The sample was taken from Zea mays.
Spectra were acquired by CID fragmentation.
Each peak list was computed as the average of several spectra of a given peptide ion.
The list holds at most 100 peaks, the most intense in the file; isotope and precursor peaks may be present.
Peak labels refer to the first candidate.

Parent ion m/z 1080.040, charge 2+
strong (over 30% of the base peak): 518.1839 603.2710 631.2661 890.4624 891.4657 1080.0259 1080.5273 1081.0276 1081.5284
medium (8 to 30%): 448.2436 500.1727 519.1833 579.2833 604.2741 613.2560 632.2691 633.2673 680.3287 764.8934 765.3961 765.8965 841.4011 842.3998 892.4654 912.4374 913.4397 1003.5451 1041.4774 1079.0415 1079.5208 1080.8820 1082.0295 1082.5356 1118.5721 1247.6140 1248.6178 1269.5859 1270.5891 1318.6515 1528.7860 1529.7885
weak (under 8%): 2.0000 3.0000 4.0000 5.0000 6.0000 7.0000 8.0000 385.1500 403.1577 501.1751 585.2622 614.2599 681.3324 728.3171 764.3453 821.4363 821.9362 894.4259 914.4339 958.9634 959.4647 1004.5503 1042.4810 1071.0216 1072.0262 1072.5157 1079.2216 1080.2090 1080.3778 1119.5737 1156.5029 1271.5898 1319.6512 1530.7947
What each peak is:
  385.1500 b3-H2O
  403.1577 b3
  448.2436 y4
  500.1727 b4-H2O
  501.1751 b4-H2O iso1
  518.1839 b4
  519.1833 b4 iso1
  579.2833 y5
  603.2710 a5
  604.2741 a5 iso1
  613.2560 b5-H2O
  614.2599 b5-H2O iso1
  631.2661 b5
  632.2691 b5 iso1
  633.2673 b5 iso2
  680.3287 y6
  681.3324 y6 iso1
  728.3171 b6
  764.8934 y14^2
  765.3961 y14^2 iso1
  765.8965 y14^2 iso2
  821.4363 y15^2
  821.9362 y15^2 iso1
  841.4011 b7
  842.3998 b7 iso1
  890.4624 y8
  891.4657 y8 iso1
  892.4654 y8 iso2
  894.4259 b8-H2O
  912.4374 b8
  913.4397 b8 iso1
  914.4339 b8 iso2
  958.9634 y17^2
  959.4647 y17^2 iso1
  1003.5451 y9
  1004.5503 y9 iso1
  1041.4774 b9
  1042.4810 b9 iso1
  1071.0216 p-H2O^2
  1080.0259 p^2
  1080.5273 p^2 iso1
  1081.0276 p^2 iso2
  1081.5284 p^2 iso3
  1118.5721 y10
  1119.5737 y10 iso1
  1156.5029 b10
  1247.6140 y11
  1248.6178 y11 iso1
  1269.5859 b11
  1270.5891 b11 iso1
  1271.5898 b11 iso2
  1318.6515 y12
  1319.6512 y12 iso1
  1528.7860 y14
  1529.7885 y14 iso1
  1530.7947 y14 iso2
ID: ELC[+57.0215]DLPLAEDIPITMSSVR
Probability correct: 99%
Mods: carbamidomethylation on C3; Elemental formula: C92H155N23O32S2; Intensity explained: 90%; Backbone bonds with an ion: 13 of 18; Stretches of unproven order: E1-L2, P12-I13, S16-R19